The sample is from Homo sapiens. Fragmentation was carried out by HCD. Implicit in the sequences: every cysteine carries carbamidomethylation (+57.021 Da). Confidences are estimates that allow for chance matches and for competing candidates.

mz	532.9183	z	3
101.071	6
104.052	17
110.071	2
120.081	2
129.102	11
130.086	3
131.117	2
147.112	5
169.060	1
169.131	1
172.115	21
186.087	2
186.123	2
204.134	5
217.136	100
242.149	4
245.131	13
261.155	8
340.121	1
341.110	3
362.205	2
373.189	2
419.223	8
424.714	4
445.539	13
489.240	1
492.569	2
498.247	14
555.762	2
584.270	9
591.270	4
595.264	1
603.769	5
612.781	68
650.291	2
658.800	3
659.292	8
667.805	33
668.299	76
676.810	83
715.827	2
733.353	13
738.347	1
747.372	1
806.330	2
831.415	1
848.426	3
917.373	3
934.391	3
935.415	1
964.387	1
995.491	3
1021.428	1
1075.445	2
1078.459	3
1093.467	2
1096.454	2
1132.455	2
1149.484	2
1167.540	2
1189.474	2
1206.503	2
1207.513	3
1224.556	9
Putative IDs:
1. MIQGGDFTRGDGTGGK (confidence 0.99)
PTMs: none; Intensity explained: 84%; Backbone bonds with an ion: 14 of 15; Protein match: Peptidyl-prolyl cis-trans isomerase B (PPIB, P23284)
Peaks accounted for: {"147.112": "y1", "204.134": "y2", "261.155": "y3", "362.205": "y4", "419.223": "y5", "591.270": "y7", "747.372": "y8", "848.426": "y9", "424.714": "y9(2+)", "995.491": "y10", "498.247": "y10(2+)", "555.762": "y11(2+)", "1167.540": "y12", "584.270": "y12(2+)", "1224.556": "y13", "612.781": "y13(2+)", "676.810": "y14(2+)", "733.353": "y15(2+)", "245.131": "b2", "373.189": "b3", "129.102": "y1-H2O", "130.086": "y1-NH3", "186.123": "y2-H2O", "489.240": "y10-H2O(2+)", "667.805": "y14-H2O(2+)", "668.299": "y14-NH3(2+)", "217.136": "a2", "186.087": "internal-QG", "242.149": "internal-IQ", "101.071": "imm. Q", "104.052": "imm. M", "120.081": "imm. F"}